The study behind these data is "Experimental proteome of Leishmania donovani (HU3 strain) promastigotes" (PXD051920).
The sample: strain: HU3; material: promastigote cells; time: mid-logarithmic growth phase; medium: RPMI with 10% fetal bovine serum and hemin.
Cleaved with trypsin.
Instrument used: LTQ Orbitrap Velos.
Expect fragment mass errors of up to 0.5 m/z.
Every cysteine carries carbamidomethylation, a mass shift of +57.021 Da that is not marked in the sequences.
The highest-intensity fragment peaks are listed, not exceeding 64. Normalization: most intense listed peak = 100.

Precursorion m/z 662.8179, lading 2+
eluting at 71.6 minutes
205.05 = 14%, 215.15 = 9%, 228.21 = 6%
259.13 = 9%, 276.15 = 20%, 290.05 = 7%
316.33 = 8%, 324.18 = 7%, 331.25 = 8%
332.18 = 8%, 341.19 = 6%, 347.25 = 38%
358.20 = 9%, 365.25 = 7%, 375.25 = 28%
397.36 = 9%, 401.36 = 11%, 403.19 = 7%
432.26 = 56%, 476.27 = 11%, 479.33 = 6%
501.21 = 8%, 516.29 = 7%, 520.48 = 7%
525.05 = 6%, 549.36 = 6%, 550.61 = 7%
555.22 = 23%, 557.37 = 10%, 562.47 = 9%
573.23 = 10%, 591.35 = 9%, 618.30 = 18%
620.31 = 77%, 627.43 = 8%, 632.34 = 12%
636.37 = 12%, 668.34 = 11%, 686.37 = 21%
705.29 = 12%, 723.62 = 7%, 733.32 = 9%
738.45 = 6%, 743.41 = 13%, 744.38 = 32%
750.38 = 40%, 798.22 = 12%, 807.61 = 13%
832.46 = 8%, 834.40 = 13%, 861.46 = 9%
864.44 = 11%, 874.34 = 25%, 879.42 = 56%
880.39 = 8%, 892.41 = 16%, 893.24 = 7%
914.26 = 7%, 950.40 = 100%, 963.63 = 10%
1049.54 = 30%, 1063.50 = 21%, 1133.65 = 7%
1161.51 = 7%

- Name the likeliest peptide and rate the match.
  1. FGAVAENCTLDK - 99%

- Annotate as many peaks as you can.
  y(8) 950.40
y(7) 879.42
y(6) 750.38
a(4) 347.25
y(9) 1049.54
y(3) or b(4) 375.25
b(10) 1063.50
b(3) 276.15
y(5)-H2O 618.30
b(2) 205.05
y(5) 636.37
y(4) 476.27
b(6)-H2O 557.37
y(6)-NH3 733.32
y(3)-NH3 or b(4)-NH3 358.20
y(7) M+1 880.39
b(8)-NH3 832.46
y(9)-H2O^2 516.29
b(11)-NH3 1161.51

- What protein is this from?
  phosphoenolpyruvate carboxykinase (ATP) (CGC20_32470, A0A3S7X0U3), residues 279 to 290; number of other genes with the same peptide: 3.